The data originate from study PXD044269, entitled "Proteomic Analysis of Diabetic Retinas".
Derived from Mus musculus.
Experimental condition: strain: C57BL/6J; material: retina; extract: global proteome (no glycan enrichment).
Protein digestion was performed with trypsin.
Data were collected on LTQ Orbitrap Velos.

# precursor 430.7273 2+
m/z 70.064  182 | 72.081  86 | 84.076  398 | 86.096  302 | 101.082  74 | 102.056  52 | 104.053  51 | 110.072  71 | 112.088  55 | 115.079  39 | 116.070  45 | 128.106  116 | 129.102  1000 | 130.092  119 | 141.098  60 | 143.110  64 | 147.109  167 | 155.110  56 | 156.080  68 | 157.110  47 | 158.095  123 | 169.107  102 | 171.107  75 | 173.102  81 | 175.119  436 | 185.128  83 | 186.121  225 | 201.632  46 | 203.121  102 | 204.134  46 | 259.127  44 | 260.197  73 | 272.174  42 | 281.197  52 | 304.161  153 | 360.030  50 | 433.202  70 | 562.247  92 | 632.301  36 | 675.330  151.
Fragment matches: 86.096 = imm L/I; 102.056 = imm E; 112.088 = imm R-NH3; 157.110 = y1-H2O; 158.095 = y1-NH3; 175.119 = y1; 186.121 = b2; 281.197 = b3-H2O; 304.161 = y2; 433.202 = y3; 562.247 = y4; 675.330 = y5
Plausible peptides:
- GKLEEER (very strong)
Mods: none
Formula: C35H61N11O14
Calculated monoisotopic mass: 859.4399 Da
Cleavages seen: 5 of 6
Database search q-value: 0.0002